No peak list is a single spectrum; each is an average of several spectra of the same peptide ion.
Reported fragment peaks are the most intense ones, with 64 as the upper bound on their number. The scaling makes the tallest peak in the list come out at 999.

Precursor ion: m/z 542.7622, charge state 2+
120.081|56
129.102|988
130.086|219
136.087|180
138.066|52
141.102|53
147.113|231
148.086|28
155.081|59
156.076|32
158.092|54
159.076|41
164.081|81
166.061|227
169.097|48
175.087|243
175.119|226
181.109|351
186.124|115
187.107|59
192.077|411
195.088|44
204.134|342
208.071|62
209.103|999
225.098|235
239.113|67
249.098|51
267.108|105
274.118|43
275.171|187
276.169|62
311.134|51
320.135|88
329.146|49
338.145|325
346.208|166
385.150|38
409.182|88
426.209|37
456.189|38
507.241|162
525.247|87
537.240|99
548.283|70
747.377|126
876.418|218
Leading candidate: AHEAQW(ox)AAGK
Certainty: 0.99
Also possible: none in contention
Molecular formula: C47H69N15O15
Backbone bonds with an ion: 9 of 9
From protein: Hydrogenase-1 large chain (hyaB, P0ACD8)
Location: 456-465
Stretches of unproven order: none
Interpreted peaks:
129.10: y1-18
130.09: y1-17
147.11: y1
181.11: a2
186.12: y2-18
187.11: y2-17
204.13: y2
209.10: b2
239.11: int HE-28
249.10: int HE-18
267.11: int HE
274.12: int W(ox)A
275.17: y3
276.17: y3 13C
311.13: int EAQ-18
320.14: b3-18
329.15: int EAQ
338.15: b3
346.21: y4
409.18: b4
507.24: y9^2
537.24: b5
548.28: y5
747.38: y7
876.42: y8

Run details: Derived from Escherichia coli. Fragmentation | HCD.